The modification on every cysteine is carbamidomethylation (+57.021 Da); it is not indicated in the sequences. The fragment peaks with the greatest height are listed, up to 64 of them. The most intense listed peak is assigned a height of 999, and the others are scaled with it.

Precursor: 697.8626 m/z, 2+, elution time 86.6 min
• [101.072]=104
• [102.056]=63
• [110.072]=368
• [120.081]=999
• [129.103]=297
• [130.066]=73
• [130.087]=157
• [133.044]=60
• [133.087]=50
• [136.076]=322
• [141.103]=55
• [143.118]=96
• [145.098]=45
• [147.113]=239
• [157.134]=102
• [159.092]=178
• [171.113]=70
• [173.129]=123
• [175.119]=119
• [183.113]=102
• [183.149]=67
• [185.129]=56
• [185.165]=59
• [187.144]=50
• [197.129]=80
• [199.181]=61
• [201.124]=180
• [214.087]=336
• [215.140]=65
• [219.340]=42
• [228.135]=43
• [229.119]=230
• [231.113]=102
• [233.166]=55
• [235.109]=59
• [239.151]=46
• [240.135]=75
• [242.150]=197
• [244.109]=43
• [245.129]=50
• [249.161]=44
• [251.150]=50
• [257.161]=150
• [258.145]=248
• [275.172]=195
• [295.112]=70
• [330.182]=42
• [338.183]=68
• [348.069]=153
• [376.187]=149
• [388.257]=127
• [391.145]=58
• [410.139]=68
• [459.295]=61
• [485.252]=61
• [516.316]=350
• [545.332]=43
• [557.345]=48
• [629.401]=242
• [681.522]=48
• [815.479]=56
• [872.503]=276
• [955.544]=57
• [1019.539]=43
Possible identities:
1. LDFM[Oxidation]GWLGAIQK [99%]
Modified residues: oxidation on M4
Chemical formula: C65H99N15O17S
Share of listed intensity explained: 62%
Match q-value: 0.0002
Protein match: Arf-GAP with Rho-GAP domain, ANK repeat and PH domain-containing protein 1 (ARAP1, Q96P48)
Residues: 940-951
Protein's organism: Homo sapiens
Measured neutral mass: 1393.711 Da
Labelled peaks: {"147.113": "y1", "275.172": "y2", "388.257": "y3", "459.295": "y4", "516.316": "y5", "629.401": "y6", "815.479": "y7", "872.503": "y8", "1019.539": "y9", "229.119": "b2", "376.187": "b3", "129.103": "y1-H2O", "130.087": "y1-NH3", "257.161": "y2-H2O", "258.145": "y2-NH3", "955.544": "y9-CH4SO", "201.124": "a2", "143.118": "internal LG-CO", "157.134": "internal AI-CO", "171.113": "internal LG", "185.129": "internal AI", "242.150": "internal IQ", "244.109": "internal GW", "295.112": "internal FM[Oxidation]", "391.145": "internal M[Oxidation]GW", "410.139": "internal DFM[Oxidation]", "101.072": "immonium Q", "120.081": "immonium F", "159.092": "immonium W"}

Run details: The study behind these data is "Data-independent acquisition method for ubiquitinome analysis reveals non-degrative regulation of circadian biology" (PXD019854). Species of origin: Homo sapiens. Digest: trypsin. Acquisition: HCD on Q Exactive.